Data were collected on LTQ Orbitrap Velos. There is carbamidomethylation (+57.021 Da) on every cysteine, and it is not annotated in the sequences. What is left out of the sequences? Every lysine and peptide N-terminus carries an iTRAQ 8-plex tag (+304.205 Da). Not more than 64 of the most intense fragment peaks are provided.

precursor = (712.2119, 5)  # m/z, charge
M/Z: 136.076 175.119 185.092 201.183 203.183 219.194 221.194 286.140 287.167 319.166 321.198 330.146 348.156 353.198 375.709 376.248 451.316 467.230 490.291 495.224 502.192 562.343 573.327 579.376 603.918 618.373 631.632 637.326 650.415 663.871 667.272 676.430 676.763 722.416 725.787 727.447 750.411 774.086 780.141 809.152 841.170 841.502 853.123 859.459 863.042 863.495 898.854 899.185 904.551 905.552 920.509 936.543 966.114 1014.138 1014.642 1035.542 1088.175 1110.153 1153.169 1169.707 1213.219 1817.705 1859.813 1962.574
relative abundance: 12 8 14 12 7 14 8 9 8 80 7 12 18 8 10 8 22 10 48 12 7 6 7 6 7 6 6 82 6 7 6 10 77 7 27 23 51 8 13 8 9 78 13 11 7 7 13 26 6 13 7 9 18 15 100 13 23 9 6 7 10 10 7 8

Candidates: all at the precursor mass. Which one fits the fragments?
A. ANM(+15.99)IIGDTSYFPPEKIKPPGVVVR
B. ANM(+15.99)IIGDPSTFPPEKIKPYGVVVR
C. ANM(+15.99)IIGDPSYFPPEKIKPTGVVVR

Option C. b and y ions matched: 11 for A, 15 for B and 21 for C.

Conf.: 0.99
Labelled peaks: {"136.076": "immonium Y", "175.119": "y1", "185.092": "int. PS", "286.140": "int. IGD", "330.146": "int. PSY-H2O", "348.156": "int. PSY", "376.248": "b1", "490.291": "b2", "495.224": "int. PSYF", "562.343": "int. EK", "573.327": "b3-CH4SO", "637.326": "b3", "676.763": "y13^3", "722.416": "a4", "725.787": "y14^3", "727.447": "y7", "750.411": "b4", "780.141": "y15^3", "809.152": "y16^3", "841.502": "y17^3", "863.495": "b5", "898.854": "y19^3", "899.185": "y19^3 M+1", "920.509": "b6", "936.543": "y20^3", "966.114": "y12^2", "1014.642": "y13^2", "1035.542": "b7", "1088.175": "y14^2", "1169.707": "y15^2", "1213.219": "y16^2"}